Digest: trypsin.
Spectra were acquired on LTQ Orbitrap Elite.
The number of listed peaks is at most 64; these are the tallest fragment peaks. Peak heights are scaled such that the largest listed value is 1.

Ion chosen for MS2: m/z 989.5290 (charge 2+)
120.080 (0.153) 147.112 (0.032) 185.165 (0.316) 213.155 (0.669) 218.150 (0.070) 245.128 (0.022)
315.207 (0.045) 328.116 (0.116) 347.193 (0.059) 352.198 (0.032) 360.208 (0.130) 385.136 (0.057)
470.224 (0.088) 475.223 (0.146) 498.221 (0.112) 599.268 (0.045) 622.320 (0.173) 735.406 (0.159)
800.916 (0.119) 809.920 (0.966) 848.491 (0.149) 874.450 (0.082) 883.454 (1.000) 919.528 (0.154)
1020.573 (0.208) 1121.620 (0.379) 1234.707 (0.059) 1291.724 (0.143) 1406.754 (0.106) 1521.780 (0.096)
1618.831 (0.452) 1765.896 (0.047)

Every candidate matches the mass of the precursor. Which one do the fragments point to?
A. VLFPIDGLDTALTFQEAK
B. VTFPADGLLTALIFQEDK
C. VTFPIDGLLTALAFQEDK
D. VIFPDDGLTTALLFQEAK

The answer is D. Matched b and y ions by option: 9 for A, 1 for B, 1 for C and 17 for D.

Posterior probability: 0.99
Explained peaks: 147.112 [y1] | 218.150 [y2] | 347.193 [y3] | 622.320 [y5] | 735.406 [y6] | 848.491 [y7] | 919.528 [y8] | 1020.573 [y9] | 1121.620 [y10] | 1234.707 [y11] | 1291.724 [y12] | 1406.754 [y13] | 1521.780 [y14] | 1618.831 [y15] | 809.920 [y15^2+] | 1765.896 [y16] | 883.454 [y16^2+] | 800.916 [y15-18^2+] | 874.450 [y16-18^2+] | 185.165 [a2] | 245.128 [FP internal] | 328.116 [PDD internal] | 385.136 [PDDG internal] | 498.221 [PDDGL internal] | 599.268 [PDDGLT internal] | 120.080 [immonium F]